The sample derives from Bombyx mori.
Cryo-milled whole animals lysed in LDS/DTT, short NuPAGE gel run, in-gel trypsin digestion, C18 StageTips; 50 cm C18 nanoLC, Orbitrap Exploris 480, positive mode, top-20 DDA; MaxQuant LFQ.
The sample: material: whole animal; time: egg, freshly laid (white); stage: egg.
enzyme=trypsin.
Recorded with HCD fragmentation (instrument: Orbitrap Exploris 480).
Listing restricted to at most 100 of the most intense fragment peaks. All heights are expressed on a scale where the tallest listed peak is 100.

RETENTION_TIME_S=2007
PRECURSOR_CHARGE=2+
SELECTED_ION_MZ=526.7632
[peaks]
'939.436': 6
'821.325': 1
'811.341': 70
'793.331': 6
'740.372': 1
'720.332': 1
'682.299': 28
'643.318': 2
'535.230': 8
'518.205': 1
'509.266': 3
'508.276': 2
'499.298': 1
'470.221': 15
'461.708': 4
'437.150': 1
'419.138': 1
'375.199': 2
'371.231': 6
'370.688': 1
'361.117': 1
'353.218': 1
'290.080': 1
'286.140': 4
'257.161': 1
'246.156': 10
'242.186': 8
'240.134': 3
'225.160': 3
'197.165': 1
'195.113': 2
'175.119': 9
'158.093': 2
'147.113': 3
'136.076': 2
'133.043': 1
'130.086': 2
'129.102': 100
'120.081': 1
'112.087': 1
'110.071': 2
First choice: LKEFC(+57.02)EAR
Certainty: 99%
Modifications: carbamidomethylation on C5 | Elemental formula: C45H73N13O14S | Order not shown by the fragments: none
Labelled peaks:
imm. R-NH3: 112.087
imm. F: 120.081
imm. C(cam): 133.043
y1-NH3: 158.093
y1: 175.119
b2-NH3: 225.160
b2: 242.186
y2: 246.156
C(+57.02)E internal: 290.080
b3-H2O: 353.218
C(+57.02)EA internal: 361.117
b3: 371.231
y3: 375.199
EFC(+57.02)-H2O internal: 419.138
EFC(+57.02) internal: 437.150
y7-NH3++: 461.708
y7++: 470.221
y4-NH3: 518.205
y4: 535.230
y5: 682.299
y6-H2O: 793.331
y6: 811.341
y7: 939.436